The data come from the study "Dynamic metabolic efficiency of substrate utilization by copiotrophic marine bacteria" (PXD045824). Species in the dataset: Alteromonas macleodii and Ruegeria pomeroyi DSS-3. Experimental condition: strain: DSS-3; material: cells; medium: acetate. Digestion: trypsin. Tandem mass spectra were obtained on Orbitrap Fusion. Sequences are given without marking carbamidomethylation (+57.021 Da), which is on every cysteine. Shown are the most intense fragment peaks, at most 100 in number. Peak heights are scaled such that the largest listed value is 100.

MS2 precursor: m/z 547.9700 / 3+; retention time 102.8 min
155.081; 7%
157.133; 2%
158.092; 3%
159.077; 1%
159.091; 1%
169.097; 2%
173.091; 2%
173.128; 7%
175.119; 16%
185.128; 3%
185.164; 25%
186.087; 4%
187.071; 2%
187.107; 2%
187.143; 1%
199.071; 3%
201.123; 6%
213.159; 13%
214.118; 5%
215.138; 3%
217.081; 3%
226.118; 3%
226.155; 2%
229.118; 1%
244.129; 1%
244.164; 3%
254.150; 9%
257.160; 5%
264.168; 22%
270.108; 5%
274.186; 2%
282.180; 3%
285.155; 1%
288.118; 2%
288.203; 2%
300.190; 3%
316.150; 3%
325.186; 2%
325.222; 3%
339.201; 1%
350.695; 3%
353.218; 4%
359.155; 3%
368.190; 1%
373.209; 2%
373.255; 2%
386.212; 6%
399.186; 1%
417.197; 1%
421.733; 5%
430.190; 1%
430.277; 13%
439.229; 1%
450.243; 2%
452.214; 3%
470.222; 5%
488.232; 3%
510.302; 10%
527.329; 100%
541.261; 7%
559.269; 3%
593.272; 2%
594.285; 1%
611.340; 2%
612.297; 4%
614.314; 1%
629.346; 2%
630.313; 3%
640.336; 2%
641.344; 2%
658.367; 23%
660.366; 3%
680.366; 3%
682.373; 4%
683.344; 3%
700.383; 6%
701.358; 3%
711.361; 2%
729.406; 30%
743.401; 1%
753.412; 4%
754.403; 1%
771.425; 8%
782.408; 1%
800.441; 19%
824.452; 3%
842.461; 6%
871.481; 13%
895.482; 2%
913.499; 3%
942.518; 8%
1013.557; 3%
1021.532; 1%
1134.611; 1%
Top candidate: IVSLDTAAAAAMPGVVR (0.99)
Modified residues: none
Molecular formula: C71H124N20O22S
Calculated monoisotopic mass: 1640.8920 Da
Precursor error: -2.3 ppm
Explained intensity: 78%
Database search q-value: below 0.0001
Source protein: Carbon monoxide dehydrogenase, large subunit (coxL-1, Q5LT95)
Position in protein: 50-66
Protein's organism: Ruegeria pomeroyi
Residues whose order the peaks leave open: I1-V2, L4-T6
Assignments: y1 (175.119), y2 (274.186), y3 (373.255), y4 (430.277), y5 (527.329), y5++ (264.168), y6 (658.367), y7 (729.406), y8 (800.441), y9 (871.481), y10 (942.518), y11 (1013.557), b2 (213.159), b3 (300.190), b6 (629.346), b7 (700.383), b8 (771.425), b9 (842.461), b10 (913.499), y1-NH3 (158.092), y2-NH3 (257.160), y6-NH3 (641.344), b3-H2O (282.180), b6-H2O (611.340), b7-H2O (682.373), b8-H2O (753.412), b9-H2O (824.452), b10-H2O (895.482), a2 (185.164), PG internal (155.081), VS-H2O internal (169.097), TA internal (173.091), SL-CO internal (173.128), VS internal (187.107), DT-H2O internal (199.071), SL internal (201.123), AAA internal (214.118), DT internal (217.081), TAA-H2O internal (226.118), LD internal (229.118), TAA internal (244.129), PGV internal (254.150), DTA-H2O internal (270.108), DTA internal (288.118), SLD internal (316.150), PGVV internal (353.218), DTAA internal (359.155), SLDT internal (417.197)
Probably co-isolated: ANVPQLFVDLDREK (3+, m/z 548.63): b2 (186.087), b3 (285.155), y5 (660.366), y8 (1021.532), y9 (1134.611)